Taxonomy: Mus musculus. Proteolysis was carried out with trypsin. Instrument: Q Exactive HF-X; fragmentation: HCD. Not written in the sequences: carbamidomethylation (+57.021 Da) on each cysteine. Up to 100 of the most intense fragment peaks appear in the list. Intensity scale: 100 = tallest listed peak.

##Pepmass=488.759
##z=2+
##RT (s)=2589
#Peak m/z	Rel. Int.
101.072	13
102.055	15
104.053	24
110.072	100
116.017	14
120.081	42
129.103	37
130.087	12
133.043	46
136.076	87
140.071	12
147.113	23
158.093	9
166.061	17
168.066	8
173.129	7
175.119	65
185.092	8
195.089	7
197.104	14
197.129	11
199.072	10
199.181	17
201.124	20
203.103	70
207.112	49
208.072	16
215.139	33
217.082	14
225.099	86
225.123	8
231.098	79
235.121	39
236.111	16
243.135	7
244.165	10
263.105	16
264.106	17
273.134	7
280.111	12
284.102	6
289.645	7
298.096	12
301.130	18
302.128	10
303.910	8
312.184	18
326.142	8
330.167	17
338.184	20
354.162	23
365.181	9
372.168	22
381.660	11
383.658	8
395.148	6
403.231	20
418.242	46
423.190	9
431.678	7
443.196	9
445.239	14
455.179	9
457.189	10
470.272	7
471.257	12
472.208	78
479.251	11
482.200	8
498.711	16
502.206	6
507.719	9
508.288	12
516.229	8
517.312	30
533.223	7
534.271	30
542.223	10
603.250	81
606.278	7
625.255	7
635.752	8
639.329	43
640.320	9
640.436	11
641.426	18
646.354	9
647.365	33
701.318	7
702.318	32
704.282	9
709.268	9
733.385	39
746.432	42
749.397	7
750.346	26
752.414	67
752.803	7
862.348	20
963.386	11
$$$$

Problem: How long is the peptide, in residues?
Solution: Length: 9 residues.

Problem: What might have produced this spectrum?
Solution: TEVLMGAQK - fairly confident; SHLMYAVR - doubtful

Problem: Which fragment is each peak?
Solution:
101.07 → Imm-Q
102.06 → Imm-E
104.05 → Imm-M
129.10 → y1-H2O
130.09 → y1-NH3
147.11 → y1
203.10 → a2
231.10 → b2
330.17 → b3
403.23 → y4
534.27 → y5

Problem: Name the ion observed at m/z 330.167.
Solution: You are looking at b3 at m/z 330.167, which corresponds to the first 3 residues (TEV), charge 1+.

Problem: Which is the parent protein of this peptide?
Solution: Laminin subunit beta-2 (Lamb2, Q61292), residues 1369 to 1377.